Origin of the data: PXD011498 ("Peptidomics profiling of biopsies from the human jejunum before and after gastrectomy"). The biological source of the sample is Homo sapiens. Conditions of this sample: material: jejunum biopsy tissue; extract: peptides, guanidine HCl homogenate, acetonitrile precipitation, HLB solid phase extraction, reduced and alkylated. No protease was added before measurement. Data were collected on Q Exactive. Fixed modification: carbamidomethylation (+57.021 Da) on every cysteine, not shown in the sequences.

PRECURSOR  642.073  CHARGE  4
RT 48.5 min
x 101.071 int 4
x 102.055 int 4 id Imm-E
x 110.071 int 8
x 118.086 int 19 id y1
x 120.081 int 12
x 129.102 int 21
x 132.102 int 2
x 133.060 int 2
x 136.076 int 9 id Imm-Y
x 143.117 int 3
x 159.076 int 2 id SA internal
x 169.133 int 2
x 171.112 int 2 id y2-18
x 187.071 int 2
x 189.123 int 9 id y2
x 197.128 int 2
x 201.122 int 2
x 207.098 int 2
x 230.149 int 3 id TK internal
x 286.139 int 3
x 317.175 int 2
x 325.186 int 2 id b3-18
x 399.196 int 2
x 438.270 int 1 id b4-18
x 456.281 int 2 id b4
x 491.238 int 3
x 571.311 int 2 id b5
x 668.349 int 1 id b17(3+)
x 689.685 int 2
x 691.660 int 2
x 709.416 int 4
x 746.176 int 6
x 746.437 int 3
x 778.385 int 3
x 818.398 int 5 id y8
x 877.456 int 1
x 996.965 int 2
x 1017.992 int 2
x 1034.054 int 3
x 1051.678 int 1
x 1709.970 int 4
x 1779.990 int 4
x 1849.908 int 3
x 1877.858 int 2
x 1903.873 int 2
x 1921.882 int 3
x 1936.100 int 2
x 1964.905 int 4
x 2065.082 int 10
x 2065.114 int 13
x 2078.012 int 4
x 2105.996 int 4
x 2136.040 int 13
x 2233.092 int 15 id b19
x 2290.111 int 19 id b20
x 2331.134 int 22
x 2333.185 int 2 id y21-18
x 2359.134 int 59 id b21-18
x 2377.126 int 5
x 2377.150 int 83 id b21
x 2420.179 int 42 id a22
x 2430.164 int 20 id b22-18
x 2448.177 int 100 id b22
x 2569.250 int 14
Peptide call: [+42.0106]-ATKIDKEACRAAYNLVRDDGSAV
Assignment confidence: fairly high, 90%
PTMs: acetylation on the N-terminus | Elemental formula: C107H177N33O38S | Explained intensity: 66% | Taxon: Homo sapiens | Precursor neutral mass: 2564.263 Da | Residues the ladder does not order: A1-I4, K6-L15, V16-R17